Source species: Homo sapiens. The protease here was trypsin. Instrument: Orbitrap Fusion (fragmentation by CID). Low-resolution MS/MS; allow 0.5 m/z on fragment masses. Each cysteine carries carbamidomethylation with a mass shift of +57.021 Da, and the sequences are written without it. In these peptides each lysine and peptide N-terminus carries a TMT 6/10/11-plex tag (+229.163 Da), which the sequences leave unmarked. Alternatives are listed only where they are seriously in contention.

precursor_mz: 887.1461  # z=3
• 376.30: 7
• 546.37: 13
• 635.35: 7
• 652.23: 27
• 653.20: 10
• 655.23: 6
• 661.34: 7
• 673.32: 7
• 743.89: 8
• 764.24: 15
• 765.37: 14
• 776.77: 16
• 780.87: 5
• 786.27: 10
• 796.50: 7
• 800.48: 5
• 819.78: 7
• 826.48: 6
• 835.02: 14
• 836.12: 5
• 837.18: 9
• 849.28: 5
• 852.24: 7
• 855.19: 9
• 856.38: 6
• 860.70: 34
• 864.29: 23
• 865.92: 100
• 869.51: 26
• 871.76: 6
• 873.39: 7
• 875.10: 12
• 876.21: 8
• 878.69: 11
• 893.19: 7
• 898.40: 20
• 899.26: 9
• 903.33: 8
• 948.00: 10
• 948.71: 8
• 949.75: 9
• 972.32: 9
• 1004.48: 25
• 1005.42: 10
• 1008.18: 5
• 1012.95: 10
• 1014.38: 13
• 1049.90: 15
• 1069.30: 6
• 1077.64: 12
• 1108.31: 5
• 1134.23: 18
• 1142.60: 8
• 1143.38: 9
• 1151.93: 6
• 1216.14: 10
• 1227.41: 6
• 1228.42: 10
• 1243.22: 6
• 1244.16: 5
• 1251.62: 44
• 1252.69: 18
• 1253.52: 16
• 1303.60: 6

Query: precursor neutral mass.
From (m/z − 1.00728) × 3 we get 2658.416 Da.

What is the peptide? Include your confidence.
YGSDIVPFSKVDEEQMK (99%)

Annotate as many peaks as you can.
652.23 b4 | 864.29 b6 | 898.40 y11^2 | 1134.23 y16^2 | 776.77 b10^2 or y9^2 | 764.24 y4 | 875.10 b12-H2O^2 | 1012.95 b14^2 | 948.00 y12^2 | 653.20 b4 13C | 1142.60 b16^2 | 376.30 y1 | 893.19 y5 | 635.35 y3 | 826.48 b11^2 | 1108.31 b8